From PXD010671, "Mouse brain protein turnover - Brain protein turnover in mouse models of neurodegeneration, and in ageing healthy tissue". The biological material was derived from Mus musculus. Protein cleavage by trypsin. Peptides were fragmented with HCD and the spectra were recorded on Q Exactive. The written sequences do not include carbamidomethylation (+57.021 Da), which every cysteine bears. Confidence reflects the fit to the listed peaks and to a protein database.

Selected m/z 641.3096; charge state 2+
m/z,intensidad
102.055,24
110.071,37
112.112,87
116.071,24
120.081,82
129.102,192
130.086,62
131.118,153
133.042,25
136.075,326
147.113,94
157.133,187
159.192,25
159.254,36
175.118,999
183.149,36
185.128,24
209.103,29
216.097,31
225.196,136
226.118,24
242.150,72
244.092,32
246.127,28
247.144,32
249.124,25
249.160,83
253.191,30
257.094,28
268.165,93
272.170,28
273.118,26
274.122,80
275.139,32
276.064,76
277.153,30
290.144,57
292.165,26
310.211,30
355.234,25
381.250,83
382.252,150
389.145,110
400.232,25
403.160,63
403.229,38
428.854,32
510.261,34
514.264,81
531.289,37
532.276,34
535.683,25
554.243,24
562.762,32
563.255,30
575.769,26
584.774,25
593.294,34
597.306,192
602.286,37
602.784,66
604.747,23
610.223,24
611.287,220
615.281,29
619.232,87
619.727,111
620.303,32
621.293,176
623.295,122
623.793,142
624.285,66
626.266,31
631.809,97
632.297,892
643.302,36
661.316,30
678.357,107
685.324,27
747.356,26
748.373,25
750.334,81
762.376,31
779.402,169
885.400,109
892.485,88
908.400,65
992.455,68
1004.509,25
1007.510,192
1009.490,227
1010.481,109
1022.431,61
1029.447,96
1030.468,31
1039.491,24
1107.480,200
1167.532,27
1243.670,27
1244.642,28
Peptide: IQLVEEELDR with a potassium ion in place of a proton (+37.956 Da); the site is not settled [90%]
Identified fragments: 102.055: imm. E, 175.118: y1, 242.150: b2, 273.118: y2-NH3, 290.144: y2, 355.234: b3, 403.229: y3, 514.264: y4-H2O, 532.276: y4, 575.769: y9-H2O 2+, 584.774: y9 2+, 621.293: b5, 632.297: precursor-H2O 2+, 643.302: y5-H2O, 661.316: y5, 750.334: b6, 992.455: b8, 1107.480: b9